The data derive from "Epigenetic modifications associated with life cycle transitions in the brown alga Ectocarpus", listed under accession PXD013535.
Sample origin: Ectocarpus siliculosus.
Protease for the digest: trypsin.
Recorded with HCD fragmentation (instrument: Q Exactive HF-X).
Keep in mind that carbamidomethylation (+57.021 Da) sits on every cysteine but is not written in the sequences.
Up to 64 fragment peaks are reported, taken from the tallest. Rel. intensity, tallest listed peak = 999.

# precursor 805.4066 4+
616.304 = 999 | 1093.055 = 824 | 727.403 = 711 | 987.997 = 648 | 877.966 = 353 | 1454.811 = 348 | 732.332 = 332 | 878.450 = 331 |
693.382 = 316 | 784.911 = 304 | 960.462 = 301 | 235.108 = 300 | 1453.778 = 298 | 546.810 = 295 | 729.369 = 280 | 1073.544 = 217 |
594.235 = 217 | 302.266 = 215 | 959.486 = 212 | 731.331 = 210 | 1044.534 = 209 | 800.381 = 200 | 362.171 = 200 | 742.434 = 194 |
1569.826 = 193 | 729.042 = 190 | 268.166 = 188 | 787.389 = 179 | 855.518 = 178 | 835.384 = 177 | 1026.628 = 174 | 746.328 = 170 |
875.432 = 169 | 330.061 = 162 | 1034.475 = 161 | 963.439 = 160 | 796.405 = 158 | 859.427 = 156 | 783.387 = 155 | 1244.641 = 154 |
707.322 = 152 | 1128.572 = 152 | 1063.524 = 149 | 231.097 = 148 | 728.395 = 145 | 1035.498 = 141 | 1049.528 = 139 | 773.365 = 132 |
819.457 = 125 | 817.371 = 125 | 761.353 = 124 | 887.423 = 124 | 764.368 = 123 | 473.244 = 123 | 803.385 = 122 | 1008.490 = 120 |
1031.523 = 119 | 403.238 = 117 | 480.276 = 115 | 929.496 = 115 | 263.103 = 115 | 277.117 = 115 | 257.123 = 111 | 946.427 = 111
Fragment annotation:
231.10: ET internal
235.11: b2+
257.12: GAQ internal
268.17: PIG internal
277.12: FE internal
594.24: b5+
616.30: y5+
707.32: b6+
727.40: y13++
729.04: y19+++
731.33: y6+
732.33: PIGYWD internal
746.33: b7-H2O+
784.91: y14++
817.37: b8-H2O+
835.38: b8+
859.43: y7+
877.97: y15++
946.43: b9-NH3+
959.49: y16++
960.46: y8+
963.44: b9+
988.00: y17++
1034.48: b10+
1044.53: y18++
1073.54: y9+
1093.06: y19++
1128.57: y20++
1244.64: b23++
1453.78: y13+
ID: SFETEIGAQAPIGYWDPLGLLTKDPSQER
Conf.: 0.99
Mods: none; Elemental formula: C145H220N36O47; Theoretical neutral mass: 3217.5932 Da; Explained intensity: 59%; Bond coverage: 17 of 28; Precursor neutral mass: 3217.597 Da; Stretches of unproven order: S1-F2, E3-E5, G7-A8, P17-L20, P25-R29